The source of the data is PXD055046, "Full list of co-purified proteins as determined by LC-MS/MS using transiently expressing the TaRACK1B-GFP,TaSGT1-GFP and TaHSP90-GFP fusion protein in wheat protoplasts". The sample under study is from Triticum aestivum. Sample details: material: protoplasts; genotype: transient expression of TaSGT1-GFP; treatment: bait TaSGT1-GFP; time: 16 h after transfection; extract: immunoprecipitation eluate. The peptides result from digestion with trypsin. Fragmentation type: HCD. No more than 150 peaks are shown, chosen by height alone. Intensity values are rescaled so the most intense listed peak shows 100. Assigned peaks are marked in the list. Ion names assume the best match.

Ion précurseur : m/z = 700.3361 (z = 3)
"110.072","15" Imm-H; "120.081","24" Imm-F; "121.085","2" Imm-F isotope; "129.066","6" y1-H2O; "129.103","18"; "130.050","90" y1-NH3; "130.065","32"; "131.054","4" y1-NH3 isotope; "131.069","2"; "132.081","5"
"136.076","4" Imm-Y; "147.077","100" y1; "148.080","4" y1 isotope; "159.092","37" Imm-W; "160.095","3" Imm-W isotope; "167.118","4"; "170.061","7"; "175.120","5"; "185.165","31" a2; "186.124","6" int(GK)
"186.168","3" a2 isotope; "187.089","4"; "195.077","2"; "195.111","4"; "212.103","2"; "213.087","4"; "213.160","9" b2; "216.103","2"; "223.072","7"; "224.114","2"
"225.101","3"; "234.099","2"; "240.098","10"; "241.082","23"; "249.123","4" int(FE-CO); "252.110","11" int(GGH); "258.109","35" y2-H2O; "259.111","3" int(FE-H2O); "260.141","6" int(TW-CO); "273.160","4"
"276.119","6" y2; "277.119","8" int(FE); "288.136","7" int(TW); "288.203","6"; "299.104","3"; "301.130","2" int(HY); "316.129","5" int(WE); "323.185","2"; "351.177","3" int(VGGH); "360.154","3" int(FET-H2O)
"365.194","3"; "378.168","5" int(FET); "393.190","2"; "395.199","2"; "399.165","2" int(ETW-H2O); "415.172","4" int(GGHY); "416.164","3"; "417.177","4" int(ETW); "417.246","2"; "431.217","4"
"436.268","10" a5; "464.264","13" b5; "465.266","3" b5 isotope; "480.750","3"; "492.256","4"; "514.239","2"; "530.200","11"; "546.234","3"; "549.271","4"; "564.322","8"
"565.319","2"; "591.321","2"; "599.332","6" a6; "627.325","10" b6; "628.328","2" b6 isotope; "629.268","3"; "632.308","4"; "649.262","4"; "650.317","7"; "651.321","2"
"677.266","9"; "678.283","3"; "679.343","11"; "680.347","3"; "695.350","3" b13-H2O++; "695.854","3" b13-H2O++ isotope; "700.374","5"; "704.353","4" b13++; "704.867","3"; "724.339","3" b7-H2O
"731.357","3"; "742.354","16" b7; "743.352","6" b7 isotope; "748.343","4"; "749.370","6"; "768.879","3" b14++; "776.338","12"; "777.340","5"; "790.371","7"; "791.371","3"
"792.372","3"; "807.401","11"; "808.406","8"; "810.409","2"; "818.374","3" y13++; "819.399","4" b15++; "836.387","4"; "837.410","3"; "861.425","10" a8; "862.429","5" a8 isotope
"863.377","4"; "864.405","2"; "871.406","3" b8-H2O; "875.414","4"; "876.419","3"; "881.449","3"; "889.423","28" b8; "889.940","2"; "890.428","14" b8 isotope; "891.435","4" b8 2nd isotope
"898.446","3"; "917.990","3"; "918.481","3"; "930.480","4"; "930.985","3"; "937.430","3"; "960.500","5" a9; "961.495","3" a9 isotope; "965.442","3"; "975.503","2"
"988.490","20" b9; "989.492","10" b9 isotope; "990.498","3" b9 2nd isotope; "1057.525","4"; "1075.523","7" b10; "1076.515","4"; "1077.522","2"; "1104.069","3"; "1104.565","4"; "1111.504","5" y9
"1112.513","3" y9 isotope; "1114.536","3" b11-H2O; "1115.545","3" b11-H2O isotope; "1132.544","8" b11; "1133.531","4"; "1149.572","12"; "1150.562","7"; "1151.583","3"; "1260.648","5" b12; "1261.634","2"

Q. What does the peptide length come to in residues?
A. Residue count: 18.

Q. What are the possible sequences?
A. LVGGHYDFVSGKFETWEQ (0.99)
Probable co-eluting peptide: VPASHVSAVDSSLRPSISSIQDFEIR/4 at m/z 700.12, with y1 175.120, y2 288.203, y3 417.246, b5 492.256, y5 679.343, y6 807.401